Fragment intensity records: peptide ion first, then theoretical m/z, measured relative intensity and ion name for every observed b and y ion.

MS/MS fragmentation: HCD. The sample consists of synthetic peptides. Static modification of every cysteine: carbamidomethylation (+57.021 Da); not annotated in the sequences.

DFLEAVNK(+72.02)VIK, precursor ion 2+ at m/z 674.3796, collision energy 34
147.113; 17 y1
260.197; 11 y2
263.103; 100 b2
359.265; 11 y3
376.187; 17 b3
505.229; 7 b4
559.381; 12 y4
576.266; 4 b5
673.424; 31 y5
772.493; 31 y6
843.530; 65 y7
972.572; 63 y8
989.494; 2 b8
1085.656; 19 y9

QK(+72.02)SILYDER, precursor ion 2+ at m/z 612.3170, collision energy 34
175.119; 28 y1
304.162; 100 y2
329.182; 12 b2
348.172; 2 y5^2
416.214; 4 b3
419.188; 11 y3
529.298; 1 b4
582.252; 31 y4
695.336; 54 y5
808.420; 20 y6
895.452; 96 y7
1095.568; 7 y8

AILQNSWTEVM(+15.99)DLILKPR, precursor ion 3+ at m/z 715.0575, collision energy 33
175.119; 69 y1
185.128; 100 b2
272.172; 75 y2
298.213; 14 b3
400.267; 41 y3
513.351; 45 y4
626.435; 27 y5
665.874; 16 y11^2
739.519; 20 y6
758.913; 15 y12^2
802.429; 17 y13^2
854.546; 33 y7
859.451; 33 y14^2
914.473; 18 b8
923.480; 20 y15^2
936.500; 22 b16^2
1001.581; 19 y8
1100.650; 20 y9
1330.740; 26 y11

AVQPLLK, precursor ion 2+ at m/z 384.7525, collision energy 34
147.113; 100 y1
171.113; 44 b2
235.670; 2 y4^2
260.197; 98 y2
299.171; 7 b3
349.234; 12 y6^2
373.281; 31 y3
470.334; 80 y4
598.392; 7 y5

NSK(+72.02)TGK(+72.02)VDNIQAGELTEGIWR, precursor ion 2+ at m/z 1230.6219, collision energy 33
175.119; 100 y1
361.198; 26 y2
402.198; 70 b3
503.246; 18 b4
531.304; 77 y4
660.346; 27 y5
761.394; 36 y6
874.478; 43 y7
1060.542; 63 y9
1131.579; 59 y10
1259.638; 94 y11
1372.722; 31 y12
1601.792; 56 y14
1700.860; 25 y15

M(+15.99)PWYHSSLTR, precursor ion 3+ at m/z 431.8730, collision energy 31
175.119; 47 y1
195.129; 6 y3^2
245.095; 8 b2
276.167; 25 y2
282.161; 3 y5^2
350.690; 36 y6^2
366.152; 1 b5^2
389.251; 23 y3
409.668; 1 b6^2
476.283; 50 y4
525.262; 13 y8^2
560.250; 1 b9^2
563.315; 100 y5
573.788; 35 y9^2
594.238; 2 b4
700.374; 27 y6
731.297; 1 b5
863.437; 26 y7
1049.516; 4 y8

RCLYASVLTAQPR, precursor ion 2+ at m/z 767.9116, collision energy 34
175.119; 100 y1
272.172; 38 y2
317.139; 10 b2
376.181; 40 b6^2
400.230; 10 y3
471.267; 16 y4
482.258; 18 b8^2
532.781; 16 b9^2
685.399; 18 y6
784.468; 16 y7
850.424; 56 b7
871.500; 28 y8
942.537; 27 y9
963.508; 33 b8
1064.556; 17 b9
1105.600; 47 y10
1135.593; 41 b10
1218.684; 56 y11
1263.651; 83 b11
1378.715; 84 y12

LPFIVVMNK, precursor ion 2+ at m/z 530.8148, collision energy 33
147.113; 30 y1
211.144; 45 b2
246.136; 11 y4^2
261.156; 51 y2
358.213; 67 b3
392.196; 57 y3
471.297; 7 b4
474.273; 88 y8^2
491.265; 64 y4
570.365; 8 b5
590.333; 85 y5
669.433; 5 b6
703.417; 100 y6
850.486; 100 y7
947.538; 30 y8

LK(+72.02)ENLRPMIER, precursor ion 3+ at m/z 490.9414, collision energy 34
175.119; 24 y1
304.162; 2 y2
314.207; 8 b2
323.173; 2 y5^2
401.224; 4 y6^2
417.246; 2 y3
457.766; 6 y7^2
514.787; 20 y8^2
548.286; 2 y4
579.308; 100 y9^2
645.339; 21 y5
679.366; 99 y10^2
826.478; 2 b6
1054.571; 2 b8
1157.609; 1 y9

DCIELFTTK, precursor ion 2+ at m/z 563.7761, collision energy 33
147.113; 19 y1
248.160; 31 y2
276.065; 98 b2
305.184; 2 y5^2
349.208; 48 y3
389.149; 11 b3
496.277; 39 y4
506.263; 1 y8^2
518.192; 6 b4
609.361; 42 y5
631.276; 1 b5
738.403; 100 y6
851.487; 82 y7